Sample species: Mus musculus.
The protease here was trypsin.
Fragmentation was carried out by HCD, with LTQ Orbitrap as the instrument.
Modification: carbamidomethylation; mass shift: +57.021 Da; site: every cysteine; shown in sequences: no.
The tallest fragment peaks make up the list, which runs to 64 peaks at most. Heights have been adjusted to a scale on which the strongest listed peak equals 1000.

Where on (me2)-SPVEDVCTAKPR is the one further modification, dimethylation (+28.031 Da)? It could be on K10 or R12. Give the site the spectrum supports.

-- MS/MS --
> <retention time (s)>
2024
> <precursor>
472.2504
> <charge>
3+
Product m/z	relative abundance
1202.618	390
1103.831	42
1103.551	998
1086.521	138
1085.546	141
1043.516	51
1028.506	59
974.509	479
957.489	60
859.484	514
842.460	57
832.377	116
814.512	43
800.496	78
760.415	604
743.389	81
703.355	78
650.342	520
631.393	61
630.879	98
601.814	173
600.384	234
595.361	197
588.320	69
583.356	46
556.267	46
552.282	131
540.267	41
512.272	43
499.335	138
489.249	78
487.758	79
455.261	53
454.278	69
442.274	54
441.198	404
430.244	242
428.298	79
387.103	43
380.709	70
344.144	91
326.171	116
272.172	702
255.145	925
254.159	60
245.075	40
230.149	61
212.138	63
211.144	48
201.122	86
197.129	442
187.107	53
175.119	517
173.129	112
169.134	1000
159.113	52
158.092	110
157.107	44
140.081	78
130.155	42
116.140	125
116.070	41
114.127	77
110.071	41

Looking at y1 at 175.119 and y2 at 272.172, the match is with K10, not with R12. The peptide is (me2)-SPVEDVCTAK(me2)PR, with the modification on K10.

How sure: 90%
Ion assignments:
175.12 y1
272.17 y2
428.30 y3
499.34 y4
600.38 y5
760.42 y6
380.71 y6²⁺
859.48 y7
430.24 y7²⁺
974.51 y8
487.76 y8²⁺
1103.55 y9
552.28 y9²⁺
1202.62 y10
601.81 y10²⁺
650.34 y11²⁺
116.07 b1
157.11 y1-H2O
158.09 y1-NH3
254.16 y2-H2O
255.15 y2-NH3
583.36 y5-NH3
743.39 y6-NH3
842.46 y7-NH3
957.49 y8-NH3
1085.55 y9-H2O
1086.52 y9-NH3
169.13 int PV-CO
197.13 int PV
245.08 int ED
326.17 int PVE
344.14 int VED
441.20 int PVED
489.25 int CTAK(me2)
540.27 int PVEDV